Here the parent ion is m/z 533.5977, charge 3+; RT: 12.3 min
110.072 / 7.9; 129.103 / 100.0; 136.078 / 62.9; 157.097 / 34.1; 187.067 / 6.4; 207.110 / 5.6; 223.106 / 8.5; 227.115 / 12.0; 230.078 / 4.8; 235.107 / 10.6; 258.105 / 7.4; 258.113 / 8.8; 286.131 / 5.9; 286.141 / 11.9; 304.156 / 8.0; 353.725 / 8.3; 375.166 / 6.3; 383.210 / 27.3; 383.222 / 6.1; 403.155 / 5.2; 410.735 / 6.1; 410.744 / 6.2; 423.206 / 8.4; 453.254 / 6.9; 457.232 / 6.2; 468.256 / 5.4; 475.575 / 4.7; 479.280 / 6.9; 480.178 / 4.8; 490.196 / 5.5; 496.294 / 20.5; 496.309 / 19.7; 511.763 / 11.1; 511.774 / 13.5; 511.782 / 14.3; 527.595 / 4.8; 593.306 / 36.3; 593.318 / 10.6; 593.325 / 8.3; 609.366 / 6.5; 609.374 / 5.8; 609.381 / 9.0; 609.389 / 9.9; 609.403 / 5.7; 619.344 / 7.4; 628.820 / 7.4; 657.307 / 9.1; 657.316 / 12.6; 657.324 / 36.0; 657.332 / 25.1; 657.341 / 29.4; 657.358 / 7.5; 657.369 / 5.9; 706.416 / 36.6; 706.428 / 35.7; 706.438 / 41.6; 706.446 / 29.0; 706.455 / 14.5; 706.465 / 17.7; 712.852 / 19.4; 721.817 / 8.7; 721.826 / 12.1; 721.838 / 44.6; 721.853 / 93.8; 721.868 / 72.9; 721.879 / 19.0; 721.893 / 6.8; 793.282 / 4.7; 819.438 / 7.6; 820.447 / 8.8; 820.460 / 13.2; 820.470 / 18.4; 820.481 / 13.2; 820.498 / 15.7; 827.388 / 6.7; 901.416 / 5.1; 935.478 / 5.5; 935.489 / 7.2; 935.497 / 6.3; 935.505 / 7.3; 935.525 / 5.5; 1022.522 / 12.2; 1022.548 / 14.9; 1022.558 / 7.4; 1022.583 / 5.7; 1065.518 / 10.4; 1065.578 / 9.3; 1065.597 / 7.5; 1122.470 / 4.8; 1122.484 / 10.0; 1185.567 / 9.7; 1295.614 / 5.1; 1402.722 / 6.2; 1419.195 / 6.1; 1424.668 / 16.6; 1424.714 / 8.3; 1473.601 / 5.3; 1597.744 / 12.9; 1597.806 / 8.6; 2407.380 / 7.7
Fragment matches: Imm-H at 110.072, a2 at 129.103, Imm-Y at 136.078, b2 at 157.097, y2 at 227.115, internal DN at 230.078, internal AY at 235.107, b3 at 286.141, y6^2 at 353.725, y3 at 383.210, y7^2 at 410.744, y8^2 at 468.256, y4-17 at 479.280, y4 at 496.294, y9^2 at 511.774, precursor-18^3 at 527.595, y10^2 at 593.306, y5 at 609.381, y11^2 at 628.820, y12^2 at 657.332, y6 at 706.438, y13-18^2 at 712.852, y13^2 at 721.853, y7 at 820.481, y8 at 935.505, y9 at 1022.548, y13-18 at 1424.714
Call: GVEGAYSDNPIIRHA (firm)
PTMs: none
Molecular formula: C69H107N21O23
Error: -8.5 ppm
Explained intensity: 42%
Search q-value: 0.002
Protein's organism: Homo sapiens
Neutral mass: 1597.771 Da
Stretches of unproven order: G1-V2, H14-A15

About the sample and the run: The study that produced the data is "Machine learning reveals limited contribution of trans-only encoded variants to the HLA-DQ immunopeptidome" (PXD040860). The sample under study is from Homo sapiens. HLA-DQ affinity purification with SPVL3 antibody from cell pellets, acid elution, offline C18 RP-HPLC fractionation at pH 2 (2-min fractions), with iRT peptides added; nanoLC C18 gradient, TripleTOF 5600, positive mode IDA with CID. Conditions of this sample: run type: fraction series; strain: IHW09004; material: HLA-homozygous B lymphoblastoid cells; medium: RPMI with 15% fetal bovine serum and sodium pyruvate; extract: HLA-DQ-bound peptides (SPVL3 antibody affinity eluate); fraction: RP-HPLC fraction 19. The samples were not digested with a protease. Instrument used: TripleTOF 5600.